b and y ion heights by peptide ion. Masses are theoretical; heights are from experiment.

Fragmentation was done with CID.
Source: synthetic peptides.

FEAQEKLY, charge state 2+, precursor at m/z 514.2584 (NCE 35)
182.081 / 37 <y1>
277.118 / 56 <b2>
295.165 / 11 <y2>
348.155 / 10 <b3>
367.179 / 11 <b6^2>
376.203 / 4 <y6^2>
423.260 / 41 <y3>
440.724 / 6 <y7^2>
476.214 / 6 <b4>
552.303 / 19 <y4>
605.257 / 8 <b5>
680.361 / 17 <y5>
733.352 / 15 <b6>
751.398 / 100 <y6>
846.436 / 71 <b7>
880.441 / 7 <y7>

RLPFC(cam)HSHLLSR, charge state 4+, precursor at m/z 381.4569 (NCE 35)
175.119 / 6 <y1>
184.126 / 11 <b3^2>
188.121 / 1 <y3^2>
244.663 / 21 <y4^2>
257.660 / 7 <b4^2>
262.151 / 58 <y2>
270.192 / 50 <b2>
271.139 / 9 <b6^3>
283.828 / 14 <y7^3>
300.150 / 1 <b7^3>
313.193 / 5 <y5^2>
337.171 / 44 <y8^3>
337.676 / 12 <b5^2>
345.836 / 25 <b8^3>
356.709 / 27 <y6^2>
367.245 / 18 <b3>
375.235 / 86 <y3>
406.205 / 6 <b6^2>
418.545 / 9 <y10^3>
421.226 / 4 <b10^3>
425.238 / 83 <y7^2>
449.721 / 6 <b7^2>
450.236 / 8 <b11^3>
456.240 / 5 <y11^3>
488.319 / 25 <y4>
505.253 / 71 <y8^2>
514.314 / 34 <b4>
518.251 / 100 <b8^2>
574.793 / 13 <b9^2>
578.788 / 12 <y9^2>
625.378 / 8 <y5>
627.314 / 6 <y10^2>
674.344 / 7 <b5>
712.410 / 7 <y6>
811.403 / 3 <b6>
898.435 / 4 <b7>

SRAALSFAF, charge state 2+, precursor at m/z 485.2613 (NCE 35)
166.086 / 39 <y1>
237.123 / 19 <y2>
244.140 / 1 <b2>
367.203 / 8 <b7^2>
384.192 / 9 <y3>
386.215 / 4 <b4>
402.722 / 76 <b8^2>
471.224 / 17 <y4>
499.299 / 21 <b5>
584.308 / 3 <y5>
586.331 / 13 <b6>
726.382 / 2 <y7>
733.399 / 34 <b7>
804.436 / 100 <b8>

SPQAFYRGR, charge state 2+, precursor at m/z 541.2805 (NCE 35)
175.119 / 11 <y1>
185.092 / 11 <b2>
232.140 / 24 <y2>
313.151 / 14 <b3>
349.690 / 12 <y5^2>
384.188 / 29 <b4>
385.209 / 27 <y6^2>
388.242 / 10 <y3>
425.714 / 2 <b7^2>
449.238 / 57 <y7^2>
454.225 / 12 <b8^2>
497.764 / 100 <y8^2>
531.256 / 16 <b5>
551.305 / 18 <y4>
694.320 / 6 <b6>
698.373 / 35 <y5>
769.410 / 59 <y6>
850.421 / 25 <b7>
897.469 / 12 <y7>
907.442 / 28 <b8>

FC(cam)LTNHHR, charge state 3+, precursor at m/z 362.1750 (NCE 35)
175.119 / 7 <y1>
225.122 / 3 <y3^2>
282.143 / 3 <y4^2>
308.106 / 23 <b2>
312.178 / 9 <y2>
332.667 / 12 <y5^2>
387.174 / 2 <b6^2>
389.209 / 100 <y6^2>
421.190 / 2 <b3>
449.237 / 3 <y3>
455.703 / 4 <b7^2>
469.225 / 55 <y7^2>
563.280 / 2 <y4>

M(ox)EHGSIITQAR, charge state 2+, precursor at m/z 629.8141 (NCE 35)
246.156 / 2 <y2>
277.085 / 2 <b2>
374.215 / 3 <y3>
414.144 / 8 <b3>
471.166 / 3 <b4>
475.262 / 18 <y4>
491.775 / 100 <y9^2>
556.296 / 3 <y10^2>
558.198 / 4 <b5>
588.346 / 31 <y5>
671.282 / 16 <b6>
701.430 / 11 <y6>
784.366 / 7 <b7>
788.462 / 18 <y7>
845.484 / 54 <y8>
885.413 / 1 <b8>
982.543 / 10 <y9>
1013.472 / 2 <b9>
1084.509 / 2 <b10>
1111.585 / 2 <y10>

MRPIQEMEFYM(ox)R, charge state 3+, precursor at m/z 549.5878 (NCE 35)
175.119 / 4 <y1>
243.112 / 3 <y3^2>
288.149 / 12 <b2>
313.676 / 21 <b5^2>
316.647 / 16 <y4^2>
322.154 / 13 <y2>
378.197 / 33 <b6^2>
381.168 / 5 <y5^2>
385.202 / 2 <b3>
443.717 / 66 <b7^2>
446.688 / 17 <y6^2>
485.218 / 60 <y3>
498.286 / 10 <b4>
508.239 / 100 <b8^2>
511.210 / 7 <y7^2>
575.239 / 3 <y8^2>
581.773 / 40 <b9^2>
626.344 / 15 <b5>
632.286 / 87 <y4>
663.305 / 20 <b10^2>
680.307 / 15 <y10^2>
736.822 / 15 <b11^2>
755.387 / 32 <b6>
758.358 / 3 <y11^2>
761.329 / 74 <y5>
886.427 / 11 <b7>
892.369 / 12 <y6>
1015.470 / 9 <b8>
1021.412 / 10 <y7>
1162.538 / 1 <b9>

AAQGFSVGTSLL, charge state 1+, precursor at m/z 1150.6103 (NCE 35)
475.230 / 2 <b5>
562.262 / 4 <b6>
589.356 / 21 <y6>
661.330 / 28 <b7>
676.388 / 28 <y7>
718.352 / 9 <b8>
819.400 / 36 <b9>
823.456 / 6 <y8>
880.477 / 13 <y9>
906.432 / 34 <b10>
1008.536 / 23 <y10>
1019.516 / 100 <b11>
1079.573 / 2 <y11>

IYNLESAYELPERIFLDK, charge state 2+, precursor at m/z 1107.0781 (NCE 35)
375.224 / 4 <y3>
391.198 / 6 <b3>
504.282 / 3 <b4>
522.292 / 7 <y4>
633.324 / 5 <b5>
635.376 / 3 <y5>
720.356 / 1 <b6>
747.404 / 2 <y12^2>
789.894 / 1 <b13^2>
790.920 / 7 <y13^2>
791.393 / 20 <b7>
846.436 / 3 <b14^2>
855.441 / 4 <y14^2>
911.983 / 12 <y15^2>
919.970 / 3 <b15^2>
920.520 / 8 <y7>
954.457 / 6 <b8>
969.004 / 25 <y16^2>
976.512 / 2 <b16^2>
1017.573 / 100 <y8>
1034.025 / 5 <b17^2>
1050.536 / 12 <y17^2>
1083.499 / 13 <b9>
1130.657 / 36 <y9>
1196.583 / 10 <b10>
1259.699 / 25 <y10>
1422.763 / 32 <y11>
1493.800 / 15 <y12>
1578.780 / 5 <b13>
1580.832 / 31 <y13>
1691.864 / 15 <b14>
1709.875 / 13 <y14>
1822.958 / 3 <y15>
1838.932 / 12 <b15>
1937.001 / 2 <y16>
1952.016 / 11 <b16>

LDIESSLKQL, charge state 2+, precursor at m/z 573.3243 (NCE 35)
229.118 / 6 <b2>
260.160 / 14 <y2>
342.202 / 7 <b3>
388.255 / 12 <y3>
459.269 / 9 <y8^2>
471.245 / 8 <b4>
501.340 / 4 <y4>
507.777 / 100 <b9^2>
516.782 / 8 <y9^2>
558.277 / 6 <b5>
588.372 / 3 <y5>
645.309 / 2 <b6>
675.404 / 15 <y6>
758.393 / 12 <b7>
804.446 / 11 <y7>
886.488 / 19 <b8>
917.530 / 9 <y8>
1014.547 / 11 <b9>
1032.557 / 2 <y9>

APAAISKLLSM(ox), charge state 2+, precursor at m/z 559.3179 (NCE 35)
166.053 / 4 <y1>
169.097 / 6 <b2>
240.134 / 19 <b3>
253.085 / 31 <y2>
311.171 / 31 <b4>
366.169 / 5 <y3>
376.737 / 2 <b8^2>
404.236 / 3 <y7^2>
424.255 / 39 <b5>
475.273 / 4 <y9^2>
476.795 / 4 <b10^2>
479.253 / 6 <y4>
511.287 / 8 <b6>
523.799 / 51 <y10^2>
607.348 / 21 <y5>
639.382 / 6 <b7>
694.380 / 100 <y6>
752.466 / 11 <b8>
807.464 / 56 <y7>
865.551 / 64 <b9>
878.502 / 26 <y8>
949.539 / 26 <y9>
952.583 / 16 <b10>